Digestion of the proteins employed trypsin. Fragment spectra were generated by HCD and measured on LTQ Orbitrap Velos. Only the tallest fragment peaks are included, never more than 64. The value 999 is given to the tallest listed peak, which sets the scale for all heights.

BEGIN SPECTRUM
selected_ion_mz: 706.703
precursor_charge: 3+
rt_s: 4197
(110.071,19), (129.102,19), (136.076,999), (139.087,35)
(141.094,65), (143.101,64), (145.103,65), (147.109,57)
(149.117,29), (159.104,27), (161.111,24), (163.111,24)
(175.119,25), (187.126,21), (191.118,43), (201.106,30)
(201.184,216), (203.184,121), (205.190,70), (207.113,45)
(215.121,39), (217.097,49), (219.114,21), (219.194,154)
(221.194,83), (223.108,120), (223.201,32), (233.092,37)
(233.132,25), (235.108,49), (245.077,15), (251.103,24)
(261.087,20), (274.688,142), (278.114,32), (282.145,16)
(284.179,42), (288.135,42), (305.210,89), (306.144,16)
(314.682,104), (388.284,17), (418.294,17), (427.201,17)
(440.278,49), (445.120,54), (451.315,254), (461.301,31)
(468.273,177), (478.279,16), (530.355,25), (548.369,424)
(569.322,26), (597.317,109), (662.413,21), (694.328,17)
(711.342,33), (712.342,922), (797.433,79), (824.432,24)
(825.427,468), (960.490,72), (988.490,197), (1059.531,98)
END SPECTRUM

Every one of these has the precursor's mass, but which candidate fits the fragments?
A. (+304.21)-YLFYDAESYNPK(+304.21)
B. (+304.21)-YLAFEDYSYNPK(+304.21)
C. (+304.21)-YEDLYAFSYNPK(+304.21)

Final answer: C, (+304.21)-YEDLYAFSYNPK(+304.21).

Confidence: secure, 99%
Matched peaks: y1 = 451.32, y2 = 548.37, y2(2+) = 274.69, y3 = 662.41, b1 = 468.27, b2 = 597.32, b3 = 712.34, b4 = 825.43, b5 = 988.49, b6 = 1059.53, y2-H2O = 530.36, b3-H2O = 694.33, a1 = 440.28, a2 = 569.32, a4 = 797.43, a5 = 960.49, int AF-CO = 191.12, int YA-CO = 207.11, int AF = 219.11, int SY-CO = 223.11, int SY-H2O = 233.09, int YA = 235.11, int ED = 245.08, int SY = 251.10, int YN = 278.11, int AFS-H2O = 288.14, int AFS = 306.14, Y immonium = 136.08, whole tag = 305.21